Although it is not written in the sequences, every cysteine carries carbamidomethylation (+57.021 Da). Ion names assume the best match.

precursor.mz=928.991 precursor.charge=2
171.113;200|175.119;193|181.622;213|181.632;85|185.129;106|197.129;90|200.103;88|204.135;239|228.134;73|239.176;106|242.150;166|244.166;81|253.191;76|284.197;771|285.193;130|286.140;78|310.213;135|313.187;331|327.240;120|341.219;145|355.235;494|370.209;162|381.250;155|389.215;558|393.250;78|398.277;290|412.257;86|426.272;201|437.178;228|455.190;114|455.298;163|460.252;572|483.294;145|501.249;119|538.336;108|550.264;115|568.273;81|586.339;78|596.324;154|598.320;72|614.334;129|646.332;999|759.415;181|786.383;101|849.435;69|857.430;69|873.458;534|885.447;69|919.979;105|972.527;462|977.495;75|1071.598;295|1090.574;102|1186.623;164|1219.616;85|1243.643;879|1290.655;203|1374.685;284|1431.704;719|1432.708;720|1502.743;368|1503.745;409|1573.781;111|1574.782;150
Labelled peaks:
* 646.332 = y(6)
* 1243.643 = y(12)
* 284.197 = b(3)
* 1432.708 = y(14) iso1
* 1431.704 = y(14)
* 460.252 = y(5)
* 389.215 = y(4)
* 873.458 = y(8)
* 355.235 = b(4)
* 972.527 = y(9)
* 1503.745 = y(15) iso1
* 1502.743 = y(15)
* 313.187 = int VVN
* 1071.598 = y(10)
* 398.277 = a(5)
* 1374.685 = y(13)
* 204.135 = y(2)
* 426.272 = b(5)
* 171.113 = b(2)
* 759.415 = y(7)
* 1186.623 = y(11)
* 455.298 = a(6)
* 596.324 = b(7)-H2O
* 1574.782 = y(16) iso1
* 483.294 = b(6)
* 614.334 = b(7)
* 327.240 = a(4)
* 1573.781 = y(16)
* 185.129 = int LA
* 919.979 = parent-H2O²⁺
* 786.383 = b(9)
* 200.103 = int AAG
* 586.339 = a(7)
* 228.134 = int NI
* 885.447 = b(10)
Likeliest peptide: GLLAAGMGDVVNIWAGQGK
Confidence: 0.99
Modifications: none; Chemical formula: C82H133N23O24S; Calculated mass: 1855.9615 Da; Intensity explained: 77%; Order not shown by the fragments: G1-L2, G16-Q17, G18-K19

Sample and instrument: Source organism: Cricetulus griseus. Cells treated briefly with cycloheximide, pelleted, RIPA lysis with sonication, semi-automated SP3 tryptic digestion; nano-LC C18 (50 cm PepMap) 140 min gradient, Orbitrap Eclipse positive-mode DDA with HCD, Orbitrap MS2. Experimental condition: strain: CHO-K1GS (non-antibody producing); material: cell pellet; medium: CD FortiCHO with 4 mM L-glutamine; treatment: cycloheximide before harvest; dose: 100 µg/ml for 5 min; time: 96 h (exponential phase). Digestion: trypsin. Peptides were fragmented with HCD and the spectra were recorded on Orbitrap Eclipse.